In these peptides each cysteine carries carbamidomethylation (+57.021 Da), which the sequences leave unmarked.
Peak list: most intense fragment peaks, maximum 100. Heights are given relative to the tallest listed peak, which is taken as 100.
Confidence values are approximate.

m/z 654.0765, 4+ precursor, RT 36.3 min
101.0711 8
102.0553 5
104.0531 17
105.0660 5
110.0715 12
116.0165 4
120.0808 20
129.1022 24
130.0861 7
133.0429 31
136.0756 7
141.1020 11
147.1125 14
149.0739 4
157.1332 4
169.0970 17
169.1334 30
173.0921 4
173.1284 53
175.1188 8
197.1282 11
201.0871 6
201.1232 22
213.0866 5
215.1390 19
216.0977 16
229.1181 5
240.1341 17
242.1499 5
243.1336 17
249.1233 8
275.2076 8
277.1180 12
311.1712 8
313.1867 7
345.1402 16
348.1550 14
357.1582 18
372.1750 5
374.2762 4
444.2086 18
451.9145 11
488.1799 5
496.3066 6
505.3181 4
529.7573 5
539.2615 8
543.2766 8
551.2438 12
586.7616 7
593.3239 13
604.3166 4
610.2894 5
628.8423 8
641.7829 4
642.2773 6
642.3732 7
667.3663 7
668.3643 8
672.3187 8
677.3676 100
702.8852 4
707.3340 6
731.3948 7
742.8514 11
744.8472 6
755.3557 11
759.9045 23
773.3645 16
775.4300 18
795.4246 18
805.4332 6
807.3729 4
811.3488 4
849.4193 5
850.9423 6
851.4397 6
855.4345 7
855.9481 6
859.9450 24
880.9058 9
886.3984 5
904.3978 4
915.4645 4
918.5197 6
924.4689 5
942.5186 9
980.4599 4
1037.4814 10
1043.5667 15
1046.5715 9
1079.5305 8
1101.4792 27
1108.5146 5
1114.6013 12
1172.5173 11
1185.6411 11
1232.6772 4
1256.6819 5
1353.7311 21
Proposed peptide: SQEVVETMCPVPAAATSNVHMVKK
Confidence: very high
Alternative assignments: nothing close
PTMs: only the fixed ones | Intensity explained: 45% | Bond coverage: 18 of 23 | Taxon: Homo sapiens | Precursor neutral mass: 2612.277 Da | Residues the ladder does not order: S1-Q2, M8-C9, P10-V11, S17-V19
Peak labels:
147.1125,y1+
275.2076,y2+
374.2762,y3+
505.3181,y4+
642.3732,y5+
942.5186,y8+
1043.5667,y9+
1114.6013,y10+
1185.6411,y11+
593.3239,y11++
1256.6819,y12+
628.8423,y12++
1353.7311,y13+
677.3676,y13++
451.9145,y13+++
775.4300,y15++
216.0977,b2+
345.1402,b3+
444.2086,b4+
543.2766,b5+
672.3187,b6+
773.3645,b7+
129.1022,y1-H2O+
130.0861,y1-NH3+
668.3643,y13-H2O++
755.3557,b7-H2O+
886.3984,b8-H2O+
240.1341,internal PAA
311.1712,internal PAAA
357.1582,internal CPV
101.0711,imm Q
102.0553,imm E
104.0531,imm M
110.0715,imm H
133.0429,imm C(cam)
Apparently also in the isolation window: LEEAGGATSVQIEMNKKR, charge 3, m/z 654.34; its peaks: y1+ 175.1188, b2+ 243.1336, b3+ 372.1750, y6+ 805.4332, y7+ 918.5197, y8+ 1046.5715, y10+ 1232.6772

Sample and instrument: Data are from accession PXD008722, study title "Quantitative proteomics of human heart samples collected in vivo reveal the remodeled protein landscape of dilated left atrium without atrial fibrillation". The biological material was derived from Homo sapiens. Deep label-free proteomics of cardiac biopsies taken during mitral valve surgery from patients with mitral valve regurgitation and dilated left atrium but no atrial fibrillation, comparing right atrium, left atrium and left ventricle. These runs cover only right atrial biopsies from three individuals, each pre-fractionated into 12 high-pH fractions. Conditions of this sample: material: right atrium biopsy; clinical group: mitral valve regurgitation; fraction: 4. Proteins were proteolysed with trypsin. The fragmentation method was HCD, and the measurements were made on Q Exactive.